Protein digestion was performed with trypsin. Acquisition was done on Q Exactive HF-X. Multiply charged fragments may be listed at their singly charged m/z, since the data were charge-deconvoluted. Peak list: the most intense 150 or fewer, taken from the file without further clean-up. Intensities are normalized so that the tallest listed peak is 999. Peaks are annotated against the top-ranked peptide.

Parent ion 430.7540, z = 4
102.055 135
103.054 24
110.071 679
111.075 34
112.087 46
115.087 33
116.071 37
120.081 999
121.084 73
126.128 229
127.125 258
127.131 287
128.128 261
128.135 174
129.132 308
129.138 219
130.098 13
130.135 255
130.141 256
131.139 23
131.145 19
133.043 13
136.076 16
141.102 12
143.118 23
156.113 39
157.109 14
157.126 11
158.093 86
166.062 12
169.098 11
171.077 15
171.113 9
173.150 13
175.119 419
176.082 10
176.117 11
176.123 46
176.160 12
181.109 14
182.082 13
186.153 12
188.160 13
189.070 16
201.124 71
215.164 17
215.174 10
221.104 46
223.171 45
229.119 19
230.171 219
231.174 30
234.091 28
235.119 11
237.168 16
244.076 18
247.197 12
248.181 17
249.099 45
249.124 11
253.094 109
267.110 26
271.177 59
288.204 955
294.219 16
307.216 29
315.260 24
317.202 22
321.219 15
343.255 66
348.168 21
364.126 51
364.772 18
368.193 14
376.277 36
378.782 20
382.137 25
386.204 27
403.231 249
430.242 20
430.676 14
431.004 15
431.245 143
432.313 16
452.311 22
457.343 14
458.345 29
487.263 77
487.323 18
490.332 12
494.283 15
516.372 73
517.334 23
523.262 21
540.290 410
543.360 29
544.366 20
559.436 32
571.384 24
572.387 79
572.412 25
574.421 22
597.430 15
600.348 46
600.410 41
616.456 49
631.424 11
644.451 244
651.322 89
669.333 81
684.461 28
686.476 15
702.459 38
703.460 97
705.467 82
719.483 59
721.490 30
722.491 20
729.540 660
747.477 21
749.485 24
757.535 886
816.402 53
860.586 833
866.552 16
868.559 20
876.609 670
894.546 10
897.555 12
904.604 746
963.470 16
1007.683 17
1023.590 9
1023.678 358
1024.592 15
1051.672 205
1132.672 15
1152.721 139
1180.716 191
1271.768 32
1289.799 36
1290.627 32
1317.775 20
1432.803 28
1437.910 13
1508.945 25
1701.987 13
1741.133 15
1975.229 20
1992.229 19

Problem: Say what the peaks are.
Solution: {"175.119": "y1", "288.204": "y2", "403.231": "y3", "540.290": "y4", "669.333": "y5", "816.402": "y6", "963.470": "y7", "294.219": "b1 2+", "644.451": "b2", "757.535": "b3", "904.604": "b4", "1051.672": "b5", "1180.716": "b6", "1317.775": "b7", "1432.803": "b8", "157.109": "y1-H2O", "158.093": "y1-NH3", "271.177": "y2-NH3", "386.204": "y3-NH3", "523.262": "y4-NH3", "651.322": "y5-H2O", "517.334": "b5-H2O 2+", "559.436": "a1", "616.456": "a2", "729.540": "a3", "876.609": "a4", "1023.678": "a5", "1152.721": "a6", "143.118": "internal GL-CO", "171.113": "internal GL", "201.124": "internal DL-CO", "229.119": "internal DL", "249.099": "internal EH-H2O", "253.094": "internal HD", "267.110": "internal EH", "364.126": "internal EHD-H2O", "382.137": "internal EHD", "102.055": "E immonium", "110.071": "H immonium", "112.087": "R-NH3 immonium", "120.081": "F immonium", "230.171": "intact tag", "126.128": "tag reporter", "127.125": "tag reporter", "127.131": "tag reporter", "128.128": "tag reporter", "128.135": "tag reporter", "129.132": "tag reporter", "129.138": "tag reporter", "130.135": "tag reporter", "130.141": "tag reporter", "131.139": "tag reporter", "131.145": "tag reporter", "111.075": "H immonium 13C", "121.084": "F immonium 13C", "176.123": "y1 13C", "231.174": "intact tag 13C"}

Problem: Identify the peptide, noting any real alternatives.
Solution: (+229.16)-K(+229.16)GLFFEHDLR (confidence 99%)

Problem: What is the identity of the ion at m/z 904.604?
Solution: The signal at m/z 904.604 is annotated b4: the first 4 residues (KGLF), charge 1+.

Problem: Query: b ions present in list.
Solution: b1, b2, b3, b4, b5, b6, b7 and b8.

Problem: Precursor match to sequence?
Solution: The theoretical value, m/z 430.7541, yields a relative error of -0.3 ppm.